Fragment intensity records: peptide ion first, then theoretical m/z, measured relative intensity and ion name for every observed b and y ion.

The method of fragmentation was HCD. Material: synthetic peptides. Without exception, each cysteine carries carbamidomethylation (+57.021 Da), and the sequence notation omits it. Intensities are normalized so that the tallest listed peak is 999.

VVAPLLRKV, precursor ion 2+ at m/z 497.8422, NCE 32
199.144 | 699 (b2)
246.181 | 10 (y2)
270.181 | 120 (b3)
314.729 | 20 (y5++)
363.255 | 839 (y6++)
398.774 | 490 (y7++)
402.282 | 40 (y3)
448.308 | 50 (y8++)
515.366 | 160 (y4)
628.450 | 210 (y5)
725.503 | 999 (y6)
796.540 | 819 (y7)
895.609 | 80 (y8)

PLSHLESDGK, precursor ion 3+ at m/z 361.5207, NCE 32
147.113 | 280 (y1)
204.134 | 999 (y2)
211.144 | 50 (b2)
218.121 | 110 (b4++)
274.663 | 70 (b5++)
298.176 | 50 (b3)
319.161 | 150 (y3)
339.184 | 190 (b6++)
393.193 | 300 (y7++)
406.193 | 290 (y4)
435.235 | 310 (b4)
436.709 | 210 (y8++)
440.214 | 40 (b8++)
493.251 | 40 (y9++)
535.236 | 310 (y5)
548.319 | 50 (b5)
648.320 | 430 (y6)
764.394 | 30 (b7)
785.379 | 90 (y7)

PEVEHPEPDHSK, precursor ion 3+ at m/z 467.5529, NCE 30
147.113 | 270 (y1)
227.103 | 629 (b2)
234.145 | 270 (y2)
296.640 | 70 (b5++)
326.171 | 130 (b3)
371.204 | 350 (y3)
405.193 | 390 (y7++)
409.688 | 240 (b7++)
455.214 | 210 (b4)
473.723 | 200 (y8++)
515.727 | 120 (b9++)
583.283 | 999 (y5)
587.778 | 230 (y10++)
592.273 | 559 (b5)
652.299 | 380 (y11++)
712.326 | 80 (y6)
809.379 | 539 (y7)
1030.448 | 90 (b9)

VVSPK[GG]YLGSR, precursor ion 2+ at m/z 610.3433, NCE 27
175.119 | 10 (y1)
199.144 | 210 (b2)
262.151 | 10 (y2)
286.176 | 90 (b3)
319.172 | 70 (y3)
419.233 | 50 (y6++)
432.257 | 50 (y4)
467.759 | 919 (y7++)
511.275 | 999 (y8++)
560.809 | 50 (y9++)
595.320 | 100 (y5)
837.458 | 40 (y6)
934.510 | 310 (y7)
1021.543 | 529 (y8)

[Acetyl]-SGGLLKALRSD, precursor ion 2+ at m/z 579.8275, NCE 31
187.071 | 50 (b2)
221.077 | 40 (y2)
244.093 | 999 (b3)
345.201 | 100 (y6++)
357.177 | 929 (b4)
377.178 | 140 (y3)
401.743 | 220 (y7++)
458.285 | 120 (y8++)
469.793 | 280 (b9++)
470.261 | 120 (b5)
486.795 | 150 (y9++)
490.262 | 250 (y4)
513.309 | 110 (b10++)
515.306 | 380 (y10++)
561.299 | 999 (y5)
669.393 | 90 (b7)
689.394 | 979 (y6)
782.477 | 40 (b8)
802.478 | 649 (y7)
915.562 | 50 (y8)
972.584 | 20 (y9)
1029.605 | 40 (y10)

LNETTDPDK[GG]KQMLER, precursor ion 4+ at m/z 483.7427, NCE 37
175.119 | 300 (y1)
228.134 | 190 (b2)
304.162 | 190 (y2)
357.177 | 80 (b3)
417.246 | 360 (y3)
420.224 | 170 (y9+++)
458.225 | 30 (b4)
523.792 | 210 (y7++)
548.286 | 410 (y4)
581.306 | 250 (y8++)
629.832 | 999 (y9++)
676.345 | 460 (y5)
687.346 | 90 (y10++)
737.870 | 50 (y11++)
788.393 | 110 (y12++)
804.440 | 40 (y6)
1046.578 | 100 (y7)
1161.604 | 60 (y8)
1258.657 | 50 (y9)

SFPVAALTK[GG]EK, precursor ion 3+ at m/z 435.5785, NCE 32
147.113 | 90 (y1)
235.108 | 230 (b2)
276.155 | 140 (y2)
310.174 | 40 (y4++)
332.160 | 20 (b3)
366.716 | 10 (y5++)
431.229 | 10 (b4)
487.287 | 20 (y8++)
502.266 | 40 (b5)
518.293 | 430 (y3)
535.814 | 110 (y9++)
573.303 | 40 (b6)
609.348 | 20 (y10++)
619.341 | 749 (y4)
732.425 | 290 (y5)
803.462 | 310 (y6)
874.499 | 999 (y7)
973.568 | 230 (y8)

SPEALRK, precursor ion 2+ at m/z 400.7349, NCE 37
147.113 | 150 (y1)
185.092 | 230 (b2)
303.214 | 60 (y2)
314.135 | 60 (b3)
327.682 | 10 (b6++)
357.219 | 390 (y6++)
416.298 | 90 (y3)
487.335 | 649 (y4)
616.378 | 999 (y5)
713.430 | 80 (y6)

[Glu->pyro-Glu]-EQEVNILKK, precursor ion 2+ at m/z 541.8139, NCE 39
147.113 | 290 (y1)
240.098 | 999 (b2)
275.208 | 509 (y2)
357.747 | 20 (y6++)
369.140 | 619 (b3)
388.292 | 370 (y3)
422.269 | 10 (y7++)
468.209 | 170 (b4)
501.376 | 160 (y4)
582.252 | 50 (b5)
615.419 | 420 (y5)
695.336 | 100 (b6)
714.487 | 200 (y6)
843.530 | 160 (y7)

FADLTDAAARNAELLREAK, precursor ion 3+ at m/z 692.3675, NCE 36
147.113 | 30 (y1)
218.150 | 50 (y2)
219.113 | 400 (b2)
334.140 | 699 (b3)
347.193 | 30 (y3)
503.294 | 20 (y4)
600.346 | 20 (y10++)
616.378 | 30 (y5)
635.865 | 70 (y11++)
671.383 | 110 (y12++)
706.902 | 729 (y13++)
729.462 | 80 (y6)
764.416 | 410 (y14++)
814.939 | 929 (y15++)
858.504 | 30 (y7)
864.955 | 260 (b16++)
871.481 | 470 (y16++)
928.995 | 999 (y17++)
964.513 | 420 (y18++)
964.995 | 430 (b18++)
1043.584 | 40 (y9)

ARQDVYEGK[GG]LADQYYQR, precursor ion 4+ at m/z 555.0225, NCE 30
175.119 | 150 (y1)
228.146 | 30 (b2)
233.624 | 30 (y3++)
236.119 | 80 (b4++)
285.653 | 30 (b5++)
303.178 | 190 (y2)
315.156 | 40 (y4++)
466.241 | 599 (y3)
471.231 | 849 (b4)
570.299 | 999 (b5)
581.286 | 40 (b9++)
629.304 | 420 (y4)
637.828 | 30 (b10++)
649.828 | 70 (y9++)
673.347 | 30 (b11++)
678.339 | 160 (y10++)
730.860 | 60 (b12++)
733.363 | 320 (b6)
742.860 | 70 (y11++)
757.363 | 140 (y5)
794.889 | 30 (b13++)
824.392 | 50 (y12++)
862.405 | 90 (b7)
872.390 | 170 (y6)
919.427 | 40 (b8)
943.427 | 260 (y7)
995.469 | 60 (y15++)
1056.511 | 170 (y8)
1161.565 | 10 (b9)
1355.670 | 10 (y10)

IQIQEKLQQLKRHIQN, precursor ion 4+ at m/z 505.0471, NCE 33
133.061 | 477 (y1)
242.150 | 659 (b2)
261.119 | 91 (y2)
469.284 | 23 (y11+++)
483.293 | 45 (b4)
548.662 | 159 (b13+++)
554.985 | 159 (y13+++)
555.319 | 136 (b9++)
582.833 | 91 (y9++)
592.680 | 999 (y14+++)
635.366 | 363 (y15+++)
639.375 | 204 (y10++)
667.363 | 45 (y5)
703.423 | 204 (y11++)
767.944 | 545 (y12++)
795.458 | 91 (y6)
822.489 | 114 (b13++)
831.974 | 409 (y13++)
908.542 | 45 (y7)
1036.601 | 45 (y8)